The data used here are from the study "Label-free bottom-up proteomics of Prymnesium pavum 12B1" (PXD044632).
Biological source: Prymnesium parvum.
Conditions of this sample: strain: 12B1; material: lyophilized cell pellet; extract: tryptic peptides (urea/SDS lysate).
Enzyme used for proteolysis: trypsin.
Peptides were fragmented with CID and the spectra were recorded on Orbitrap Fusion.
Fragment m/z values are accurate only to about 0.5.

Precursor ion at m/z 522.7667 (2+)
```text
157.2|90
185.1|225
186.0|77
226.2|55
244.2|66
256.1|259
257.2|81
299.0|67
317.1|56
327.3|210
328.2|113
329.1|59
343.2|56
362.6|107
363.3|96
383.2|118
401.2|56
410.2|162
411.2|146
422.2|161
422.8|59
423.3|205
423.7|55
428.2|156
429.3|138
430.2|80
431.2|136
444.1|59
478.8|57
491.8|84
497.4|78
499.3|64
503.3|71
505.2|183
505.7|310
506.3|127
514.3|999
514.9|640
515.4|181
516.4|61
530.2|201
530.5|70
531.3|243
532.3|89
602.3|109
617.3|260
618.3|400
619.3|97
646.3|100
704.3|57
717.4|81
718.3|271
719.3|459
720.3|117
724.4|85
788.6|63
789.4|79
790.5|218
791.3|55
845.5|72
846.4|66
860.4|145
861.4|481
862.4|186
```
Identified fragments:
m/z 530.2: y4
m/z 617.3: y5
m/z 718.3: y6
m/z 789.4: y7
m/z 860.4: y8
m/z 185.1: b2
m/z 256.1: b3
m/z 327.3: b4
m/z 428.2: b5
m/z 410.2: b5-H2O
m/z 157.2: a2
Proposed peptides: {"LAAATSPEER": "99%"}
PTMs: none
Chemical formula: C43H73N13O17
Backbone bonds with an ion: 5 of 9
Taxon: Prymnesium parvum
Precursor neutral mass: 1043.519 Da
Residues whose order the peaks leave open: L1-A2, P7-R10